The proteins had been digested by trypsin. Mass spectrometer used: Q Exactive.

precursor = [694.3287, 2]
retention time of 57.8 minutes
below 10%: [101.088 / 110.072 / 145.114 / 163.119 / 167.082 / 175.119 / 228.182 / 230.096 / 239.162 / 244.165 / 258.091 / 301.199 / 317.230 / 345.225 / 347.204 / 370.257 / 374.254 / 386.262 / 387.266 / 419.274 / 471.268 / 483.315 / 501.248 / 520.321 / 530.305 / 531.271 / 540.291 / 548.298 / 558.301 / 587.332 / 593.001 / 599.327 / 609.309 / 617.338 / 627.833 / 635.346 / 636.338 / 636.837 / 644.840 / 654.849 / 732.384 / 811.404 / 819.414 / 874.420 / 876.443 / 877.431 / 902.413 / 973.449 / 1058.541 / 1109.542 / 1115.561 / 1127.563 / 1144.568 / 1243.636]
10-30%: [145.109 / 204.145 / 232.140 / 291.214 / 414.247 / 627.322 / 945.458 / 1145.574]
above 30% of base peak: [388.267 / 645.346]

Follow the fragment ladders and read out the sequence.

The neutral mass is 1386.643 Da for the 2+ precursor at m/z 694.3287.

With water plus a proton (19.018) as the starting point, the y ladder from the C-terminus reads:
y1 291.214: +272.196 = K(+144.10)
y2 388.267: +97.053 = P
y3 548.298: +160.031 = C(+57.02)
y4 645.346: +97.048 = P
y5 732.384: +87.038 = S
y6 819.414: +87.030 = S
y7 876.443: +57.029 = G
What remains between the final y ion and the whole peptide (MH+)? 511.21 = a stretch that the mass alone does not identify

Starting from a proton (1.007), the b series reads from the N-terminus:
b1 232.140: +231.133 = S with the terminal +144.10
b2 345.225: +113.085 = L/I

Across the two ladders, b 345.225 to the complement of y 876.443: 166.99 = S(+79.97)

matched_peptide = [iTRAQ4plex]-SLS[Phospho]GSSPC[Carbamidomethyl]PK[iTRAQ4plex]; calculated_mass = 1386.646 Da. Note that the steps do not separate L from I.

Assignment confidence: firm
Peak labels: 145.109 is cleaved tag; 204.145 is a1; 230.096 is internal PC[Carbamidomethyl]-CO; 232.140 is b1; 258.091 is internal PC[Carbamidomethyl]; 291.214 is y1; 317.230 is a2; 345.225 is b2; 370.257 is y2-H2O; 388.267 is y2; 414.247 is b3-H3PO4; 471.268 is b4-H3PO4; 531.271 is y3-NH3; 548.298 is y3; 558.301 is b5-H3PO4; 645.346 is y4; 732.384 is y5; 819.414 is y6; 876.443 is y7; 902.413 is b8-H3PO4; 945.458 is y8-H3PO4; 1058.541 is y9-H3PO4